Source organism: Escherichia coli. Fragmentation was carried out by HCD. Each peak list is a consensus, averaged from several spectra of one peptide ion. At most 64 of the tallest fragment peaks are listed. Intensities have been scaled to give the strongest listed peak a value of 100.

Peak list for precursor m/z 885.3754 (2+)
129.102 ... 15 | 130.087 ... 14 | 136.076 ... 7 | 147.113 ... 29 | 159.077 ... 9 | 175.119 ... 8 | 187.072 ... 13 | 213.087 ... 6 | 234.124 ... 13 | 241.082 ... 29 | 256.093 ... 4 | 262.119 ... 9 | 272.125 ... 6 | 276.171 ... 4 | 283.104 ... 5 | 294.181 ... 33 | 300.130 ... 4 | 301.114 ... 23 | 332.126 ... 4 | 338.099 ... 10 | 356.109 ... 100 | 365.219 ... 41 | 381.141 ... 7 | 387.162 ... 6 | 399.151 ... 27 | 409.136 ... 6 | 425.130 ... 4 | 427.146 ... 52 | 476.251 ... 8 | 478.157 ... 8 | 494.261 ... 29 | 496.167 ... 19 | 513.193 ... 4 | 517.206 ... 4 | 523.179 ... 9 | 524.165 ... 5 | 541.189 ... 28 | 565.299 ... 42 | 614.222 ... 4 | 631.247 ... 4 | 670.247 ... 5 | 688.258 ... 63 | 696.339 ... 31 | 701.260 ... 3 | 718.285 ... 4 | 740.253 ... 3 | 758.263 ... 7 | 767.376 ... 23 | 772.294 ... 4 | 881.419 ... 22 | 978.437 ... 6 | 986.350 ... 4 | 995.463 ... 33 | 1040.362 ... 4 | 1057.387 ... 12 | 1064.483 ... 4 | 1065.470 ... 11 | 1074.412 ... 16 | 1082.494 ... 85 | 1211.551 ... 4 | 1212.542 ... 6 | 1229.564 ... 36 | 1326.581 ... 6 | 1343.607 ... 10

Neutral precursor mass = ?
Taking the proton mass 1.00728 off the m/z and then multiplying by 2 gives 1768.736 Da.

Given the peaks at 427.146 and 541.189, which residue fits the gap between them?
Delta = 114.043; match: asparagine (N) (residue mass 114.043).

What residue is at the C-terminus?
Lysine [K].

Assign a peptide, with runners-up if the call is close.
Q(pyro)EDANFSNNAMAEAFK 0.99

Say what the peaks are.
b3 356.11, y10 1082.49, b6 688.26, b4 427.15, y5 565.30, y3 365.22, y11 1229.56, y2 294.18, y9 995.46, y6 696.34, y1 147.11, y4 494.26, b2 241.08, b5 541.19, a4 399.15, int. DAN 301.11, y7 767.38, y8 881.42, b10 1074.41, y1-H2O 129.10, y1-NH3 130.09, int. NF-CO 234.12, int. DA 187.07, b10-NH3 1057.39, y10-NH3 1065.47, b3-H2O 338.10, y12 1343.61, int. NF 262.12, b5-H2O 523.18, int. DA-CO 159.08, y4-H2O 476.25, b7-NH3 758.26, int. SNNA 387.16, b4-H2O 409.14, y11-NH3 1212.54, int. AEA 272.13, y9-NH3 978.44, a2 213.09, y12-NH3 1326.58, b5-NH3 524.17, b6-H2O 670.25, y2-H2O 276.17, int. NNA 300.13, y10-H2O 1064.48, int. MAE 332.13, b9-NH3 986.35, a5 513.19, y11-H2O 1211.55

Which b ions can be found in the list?
b2, b3, b4, b5, b6 and b10.

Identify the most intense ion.
Peak m/z 356.109 -> b3: the first 3 residues (QED), charge 1+.

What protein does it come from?
Small ribosomal subunit protein bS1 (rpsA, P0AG67), residues 537 to 552.